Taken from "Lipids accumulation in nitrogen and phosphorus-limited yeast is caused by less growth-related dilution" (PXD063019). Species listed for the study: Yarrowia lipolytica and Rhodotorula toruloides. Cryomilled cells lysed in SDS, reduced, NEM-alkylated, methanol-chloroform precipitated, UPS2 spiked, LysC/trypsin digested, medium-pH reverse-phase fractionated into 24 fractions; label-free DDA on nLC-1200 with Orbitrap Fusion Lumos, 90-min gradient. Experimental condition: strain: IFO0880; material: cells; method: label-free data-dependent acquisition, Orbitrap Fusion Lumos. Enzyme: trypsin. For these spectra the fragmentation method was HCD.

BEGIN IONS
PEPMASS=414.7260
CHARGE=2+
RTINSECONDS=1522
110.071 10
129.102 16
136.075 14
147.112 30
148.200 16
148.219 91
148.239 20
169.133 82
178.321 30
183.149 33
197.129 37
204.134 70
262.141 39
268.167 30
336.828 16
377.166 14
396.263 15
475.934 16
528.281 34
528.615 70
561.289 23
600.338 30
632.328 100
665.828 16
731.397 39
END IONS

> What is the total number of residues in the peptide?
It has 8 residues.

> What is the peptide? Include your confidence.
PVAALDDK, confident, 99%

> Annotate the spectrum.
129.102,y1-H2O
147.112,y1
169.133,a2
197.129,b2
262.141,y2
268.167,b3
377.166,y3
561.289,y5
632.328,y6
731.397,y7